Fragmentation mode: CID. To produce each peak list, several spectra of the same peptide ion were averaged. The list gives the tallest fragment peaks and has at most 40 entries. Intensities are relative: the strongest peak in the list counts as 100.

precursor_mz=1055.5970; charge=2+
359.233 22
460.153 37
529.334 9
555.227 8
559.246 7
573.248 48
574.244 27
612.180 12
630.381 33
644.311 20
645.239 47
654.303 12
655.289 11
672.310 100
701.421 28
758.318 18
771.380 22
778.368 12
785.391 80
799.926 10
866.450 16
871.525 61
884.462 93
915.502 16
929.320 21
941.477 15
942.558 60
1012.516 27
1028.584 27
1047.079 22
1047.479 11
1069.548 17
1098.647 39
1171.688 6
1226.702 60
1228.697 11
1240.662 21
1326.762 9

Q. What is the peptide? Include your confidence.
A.
* SEQDIVIVGAGVAGLATAVALR, probability 0.99

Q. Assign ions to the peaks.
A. y3 = 359.233, y5 = 529.334, y6 = 630.381, y7 = 701.421, y9 = 871.525, y10 = 942.558, y12 = 1098.647, y14 = 1226.702, b4 = 460.153, b5 = 573.248, b6 = 672.310, b7 = 785.391, b8 = 884.462, b9 = 941.477, b10 = 1012.516, b11 = 1069.548, b5-H2O = 555.227, b6-H2O = 654.303, b6-NH3 = 655.289, b8-H2O = 866.450, a6 = 644.311, p-NH3^2 = 1047.079, b5 isotope = 574.244

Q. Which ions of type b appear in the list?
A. b4, b5, b6, b7, b8, b9, b10 and b11.

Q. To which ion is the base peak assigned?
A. The annotation at m/z 672.310 is b6, which stands for the first 6 residues (SEQDIV), charge 1+.

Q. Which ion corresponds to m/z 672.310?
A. The annotation at m/z 672.310 is b6, which stands for the first 6 residues (SEQDIV), charge 1+.